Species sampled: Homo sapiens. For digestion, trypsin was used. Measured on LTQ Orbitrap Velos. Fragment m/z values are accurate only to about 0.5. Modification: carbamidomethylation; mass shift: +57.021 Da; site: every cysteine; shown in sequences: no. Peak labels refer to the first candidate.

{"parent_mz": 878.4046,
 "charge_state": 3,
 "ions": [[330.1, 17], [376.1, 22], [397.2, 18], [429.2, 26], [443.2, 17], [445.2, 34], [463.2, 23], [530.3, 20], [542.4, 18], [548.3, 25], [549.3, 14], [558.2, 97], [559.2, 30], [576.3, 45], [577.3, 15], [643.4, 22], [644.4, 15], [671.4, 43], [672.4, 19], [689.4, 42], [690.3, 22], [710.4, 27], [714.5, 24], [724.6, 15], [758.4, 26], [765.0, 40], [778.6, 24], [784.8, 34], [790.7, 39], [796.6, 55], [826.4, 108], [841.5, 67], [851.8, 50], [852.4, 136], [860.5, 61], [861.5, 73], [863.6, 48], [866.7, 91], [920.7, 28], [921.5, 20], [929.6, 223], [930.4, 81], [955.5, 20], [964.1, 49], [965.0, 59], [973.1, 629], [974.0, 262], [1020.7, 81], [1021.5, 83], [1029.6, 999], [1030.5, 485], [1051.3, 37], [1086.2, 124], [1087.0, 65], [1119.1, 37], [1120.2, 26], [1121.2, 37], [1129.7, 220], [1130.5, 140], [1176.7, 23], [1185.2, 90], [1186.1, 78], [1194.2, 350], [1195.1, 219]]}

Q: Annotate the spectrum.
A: y3 at 397.2; y5 at 643.4; y11++ at 714.5; y12++ at 765.0; y15++ at 929.6; y16++ at 973.1; y17++ at 1029.6; y18++ at 1086.2; y19++ at 1129.7; y20++ at 1194.2; b3 at 376.1; b4 at 463.2; b5 at 576.3; b6 at 689.4; b19++ at 1119.1; y17-H2O++ at 1020.7; y20-H2O++ at 1185.2; b4-H2O at 445.2; b5-H2O at 558.2; b6-H2O at 671.4; b7-H2O at 758.4; b5-H2O isotope at 559.2; b5 isotope at 577.3; b6-H2O isotope at 672.4; b6 isotope at 690.3

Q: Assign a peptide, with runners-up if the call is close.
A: FVESILSNNTTDDHCQEFVNQK[+8.0142]
Certainty: high, 99%
Runners-up: none in contention

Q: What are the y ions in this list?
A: y3, y5, y11, y12, y15, y16, y17, y18, y19 and y20.